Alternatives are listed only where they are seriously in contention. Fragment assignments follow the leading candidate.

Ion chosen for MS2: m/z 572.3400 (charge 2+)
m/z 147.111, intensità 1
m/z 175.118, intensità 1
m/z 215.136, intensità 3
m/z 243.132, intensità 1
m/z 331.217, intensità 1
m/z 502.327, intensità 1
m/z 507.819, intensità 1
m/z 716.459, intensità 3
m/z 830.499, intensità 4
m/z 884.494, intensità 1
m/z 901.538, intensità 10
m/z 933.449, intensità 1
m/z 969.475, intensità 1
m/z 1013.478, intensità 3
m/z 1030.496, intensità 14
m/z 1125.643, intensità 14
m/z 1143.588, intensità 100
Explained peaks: y1 +K = 147.111, y4 +KNI = 502.327, y6 +TI = 716.459, y7 +N = 830.499, y8 +A = 901.538, y9^2 +L = 507.819, b2 +EL = 243.132, a2 = 215.136
Best hit: ELANTIKNIK
Probability correct: 99%
Molecular formula: C50H90N14O16; Monoisotopic mass: 1142.6659 Da; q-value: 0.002; From protein: Protein S100-A12 (S100A12, P80511)

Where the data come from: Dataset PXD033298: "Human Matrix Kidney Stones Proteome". Source species: Homo sapiens. Proteomic characterisation of human kidney matrix stones to describe their protein composition. Three stones from patients with nephrolithiasis were each analysed in up to three technical replicate LC-MS/MS runs, without a comparison group. Experimental condition: material: kidney matrix stone; clinical group: nephrolithiasis; extract: guanidine HCl/EDTA protein extract, tryptic digest. Proteolysis: trypsin. MS instrument: Orbitrap Fusion.